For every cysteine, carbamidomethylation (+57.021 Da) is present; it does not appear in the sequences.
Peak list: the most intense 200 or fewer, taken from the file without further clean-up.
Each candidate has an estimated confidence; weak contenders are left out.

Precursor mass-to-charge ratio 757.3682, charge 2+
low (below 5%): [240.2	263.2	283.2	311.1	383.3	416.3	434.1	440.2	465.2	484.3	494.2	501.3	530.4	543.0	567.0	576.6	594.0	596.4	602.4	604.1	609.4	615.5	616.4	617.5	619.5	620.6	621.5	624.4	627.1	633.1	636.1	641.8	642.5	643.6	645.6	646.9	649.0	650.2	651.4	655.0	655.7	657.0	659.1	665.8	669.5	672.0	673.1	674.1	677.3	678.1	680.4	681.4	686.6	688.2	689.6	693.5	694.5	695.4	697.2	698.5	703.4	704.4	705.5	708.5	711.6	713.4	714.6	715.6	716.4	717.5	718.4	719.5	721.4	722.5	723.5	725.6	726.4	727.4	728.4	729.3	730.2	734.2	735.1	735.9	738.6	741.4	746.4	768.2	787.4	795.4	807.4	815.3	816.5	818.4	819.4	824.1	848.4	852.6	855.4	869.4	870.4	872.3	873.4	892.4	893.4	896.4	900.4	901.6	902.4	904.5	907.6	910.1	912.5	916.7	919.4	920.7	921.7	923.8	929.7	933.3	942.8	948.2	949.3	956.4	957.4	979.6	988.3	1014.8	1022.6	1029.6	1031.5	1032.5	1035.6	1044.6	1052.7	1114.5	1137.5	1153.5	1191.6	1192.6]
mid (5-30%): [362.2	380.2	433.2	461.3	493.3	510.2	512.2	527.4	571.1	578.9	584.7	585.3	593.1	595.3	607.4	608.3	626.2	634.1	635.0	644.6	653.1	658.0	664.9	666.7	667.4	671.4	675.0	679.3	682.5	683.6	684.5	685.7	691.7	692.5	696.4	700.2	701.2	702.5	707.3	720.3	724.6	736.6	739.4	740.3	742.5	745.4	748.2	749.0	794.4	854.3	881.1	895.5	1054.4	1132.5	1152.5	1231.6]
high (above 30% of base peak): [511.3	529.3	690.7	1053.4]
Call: FTQDDIQAGRVTY
Conf.: high
Modified residues: none
Chemical formula: C66H100N18O23
Theoretical neutral mass: 1512.7209 Da
Intensity explained: 7%
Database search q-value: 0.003
Protein match: Chondroitin sulfate proteoglycan 4 (CSPG4, Q6UVK1)
Residues: 847-859
Taxon: Homo sapiens
Observed mass: 1512.722 Da
Assignments: 283.2 [y2]; 595.3 [y5]; 596.4 [y5 13C]; 702.5 [b6-H2O]; 720.3 [b6]; 748.2 [prec-H2O 2+]; 794.4 [y7]; 795.4 [y7 13C]; 848.4 [b7]; 919.4 [b8]; 1132.5 [b10]; 1231.6 [b11]

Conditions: Species sampled: Homo sapiens. Recorded for this sample: method: Orbitrap Fusion Lumos, chymotrypsin digest, CID. Digested with chymotrypsin. The method of fragmentation was CID. Fragments were measured at unit resolution, so match them within 0.5 m/z.